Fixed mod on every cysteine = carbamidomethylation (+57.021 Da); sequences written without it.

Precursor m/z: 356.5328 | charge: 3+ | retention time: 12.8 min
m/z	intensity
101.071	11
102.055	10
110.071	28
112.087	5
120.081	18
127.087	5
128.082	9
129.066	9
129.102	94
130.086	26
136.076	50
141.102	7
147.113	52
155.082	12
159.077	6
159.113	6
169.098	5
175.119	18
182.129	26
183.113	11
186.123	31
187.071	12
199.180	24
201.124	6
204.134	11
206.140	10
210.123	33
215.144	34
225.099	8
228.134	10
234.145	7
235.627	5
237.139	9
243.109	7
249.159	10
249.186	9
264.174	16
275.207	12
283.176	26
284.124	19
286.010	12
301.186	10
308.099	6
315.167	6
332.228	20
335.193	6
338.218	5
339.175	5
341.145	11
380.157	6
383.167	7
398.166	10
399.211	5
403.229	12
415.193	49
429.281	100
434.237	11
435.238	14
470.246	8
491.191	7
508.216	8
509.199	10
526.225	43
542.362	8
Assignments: {"101.071": "imm Q", "102.055": "imm E", "127.087": "a2+", "129.102": "y1-H2O+", "130.086": "y1-NH3+", "147.113": "y1+", "155.082": "b2+", "215.144": "y4++", "243.109": "GGQ internal", "275.207": "y2+", "283.176": "PGK internal", "284.124": "b3+", "332.228": "y3+", "341.145": "b4+", "380.157": "b5-H2O+", "398.166": "b5+", "429.281": "y4+", "508.216": "b6-H2O+", "509.199": "b6-NH3+", "526.225": "b6+", "542.362": "y5+"}
Sequence: PGEGGQLPGKK, 99%
Calculated mass: 1066.5771 Da
Explained intensity: 48%
Backbone bonds with an ion: 9 of 10
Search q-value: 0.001
Protein: glutamate synthase (ferredoxin) (AXG93_3217s1470, A0A176VWF3)
Measured neutral mass: 1066.577 Da
Residues whose order the peaks leave open: P1-G2

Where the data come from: Sample source (organism): Marchantia polymorpha. Conditions of this sample: run type: fraction series; material: thallus with rhizoids; pooled conditions: Tak-1, Tak-2, Mpfer-1, Mpmri-1; extract: strong cation exchange fractionation; fraction: SCX fraction 8. Digest: trypsin. Instrument: Q Exactive Plus (fragmentation by HCD).